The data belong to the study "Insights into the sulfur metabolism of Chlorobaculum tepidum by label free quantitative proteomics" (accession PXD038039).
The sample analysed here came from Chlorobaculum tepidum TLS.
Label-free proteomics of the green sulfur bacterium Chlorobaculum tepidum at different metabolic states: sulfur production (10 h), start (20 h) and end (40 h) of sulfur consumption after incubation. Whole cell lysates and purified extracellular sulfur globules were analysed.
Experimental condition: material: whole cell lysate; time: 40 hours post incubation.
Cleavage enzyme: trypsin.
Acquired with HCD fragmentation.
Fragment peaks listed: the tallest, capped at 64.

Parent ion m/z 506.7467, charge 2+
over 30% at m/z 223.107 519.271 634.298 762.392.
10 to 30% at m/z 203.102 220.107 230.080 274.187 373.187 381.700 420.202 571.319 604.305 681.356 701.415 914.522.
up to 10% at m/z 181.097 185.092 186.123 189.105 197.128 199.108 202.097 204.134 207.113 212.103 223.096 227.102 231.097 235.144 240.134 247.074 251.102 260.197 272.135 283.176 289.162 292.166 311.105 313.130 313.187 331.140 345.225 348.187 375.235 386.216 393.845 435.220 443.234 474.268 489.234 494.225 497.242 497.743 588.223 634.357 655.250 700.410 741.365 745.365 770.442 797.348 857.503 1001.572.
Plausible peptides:
  SYKDVMNR 99%
Modifications: none
Precursor mass error: -1.9 ppm
Matched intensity: 50%
Bond coverage: 5 of 7
From protein: Aspartate--tRNA(Asp/Asn) ligase (aspS, Q8KCT7)
Taxon: Chlorobaculum tepidum
Precursor neutral mass: 1011.479 Da
Termini: one end was not made by the enzyme
Stretches of unproven order: S1-Y2, N7-R8
Matched peaks:
- 634.298: y5
- 223.107: a2
- 762.392: y6
- 519.271: y4
- 381.700: y6^2+
- 373.187: y6-NH3^2+
- 420.202: y3
- 497.743: p-H2O^2+
- 251.102: b2
- 494.225: b4
- 745.365: y6-NH3
- 272.135: y2-NH3
- 292.166: int. YK
- 289.162: y2